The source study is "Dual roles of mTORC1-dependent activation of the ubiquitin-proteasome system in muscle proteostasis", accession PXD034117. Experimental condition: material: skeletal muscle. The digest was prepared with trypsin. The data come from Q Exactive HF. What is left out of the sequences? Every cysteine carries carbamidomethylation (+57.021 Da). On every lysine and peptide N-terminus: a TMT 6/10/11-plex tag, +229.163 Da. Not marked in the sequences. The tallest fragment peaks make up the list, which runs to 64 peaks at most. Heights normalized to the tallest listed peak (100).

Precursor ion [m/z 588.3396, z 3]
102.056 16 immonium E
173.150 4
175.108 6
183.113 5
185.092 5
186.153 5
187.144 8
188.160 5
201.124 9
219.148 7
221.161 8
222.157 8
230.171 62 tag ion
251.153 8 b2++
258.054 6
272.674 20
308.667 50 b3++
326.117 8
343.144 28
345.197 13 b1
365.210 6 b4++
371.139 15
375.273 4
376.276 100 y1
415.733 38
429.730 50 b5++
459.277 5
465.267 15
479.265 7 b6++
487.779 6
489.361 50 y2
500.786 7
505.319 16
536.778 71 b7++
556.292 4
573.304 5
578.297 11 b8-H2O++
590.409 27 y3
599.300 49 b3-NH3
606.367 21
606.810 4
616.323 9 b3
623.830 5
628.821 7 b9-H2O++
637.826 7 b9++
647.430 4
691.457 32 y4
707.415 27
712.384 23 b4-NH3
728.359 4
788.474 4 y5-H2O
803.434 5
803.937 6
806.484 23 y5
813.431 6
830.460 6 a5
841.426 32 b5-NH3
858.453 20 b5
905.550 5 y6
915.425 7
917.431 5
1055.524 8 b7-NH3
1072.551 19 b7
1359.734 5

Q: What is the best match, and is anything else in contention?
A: DRDLEVDTTLK
Certainty: 99%

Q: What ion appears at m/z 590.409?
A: The ion observed at m/z 590.409 is y3. It represents the last 3 residues (TLK), charge 1+.

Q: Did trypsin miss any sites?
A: Missed sites: 1, after R2.

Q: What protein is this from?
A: Collagen alpha-1(I) chain (Col1a1, P11087), residues 1215 to 1225.